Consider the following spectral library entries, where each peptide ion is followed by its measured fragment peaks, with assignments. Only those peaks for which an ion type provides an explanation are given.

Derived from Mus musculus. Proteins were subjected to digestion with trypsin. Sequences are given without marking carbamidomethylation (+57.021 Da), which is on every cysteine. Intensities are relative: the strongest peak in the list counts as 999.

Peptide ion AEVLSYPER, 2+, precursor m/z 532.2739
102.055 [317] (Imm-E)
136.076 [515] (Imm-Y)
173.092 [448] (a2)
175.119 [635] (y1)
201.087 [964] (b2)
300.154 [306] (b3)
401.214 [332] (y3)
564.279 [200] (y4)
651.310 [999] (y5)
764.390 [936] (y6)
863.460 [489] (y7)
Estimated probability: 0.99

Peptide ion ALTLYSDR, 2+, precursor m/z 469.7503
136.076 [245] (Imm-Y)
157.133 [821] (a2)
175.119 [549] (y1)
185.128 [369] (b2)
187.144 [377] (internal-LT-CO)
197.128 [102] (internal-LT-H2O)
215.139 [182] (internal-LT)
268.166 [176] (b3-H2O)
286.176 [152] (b3)
377.178 [236] (y3)
523.210 [68] (y4-NH3)
540.241 [999] (y4)
653.325 [432] (y5)
754.373 [887] (y6)
Estimated probability: 0.99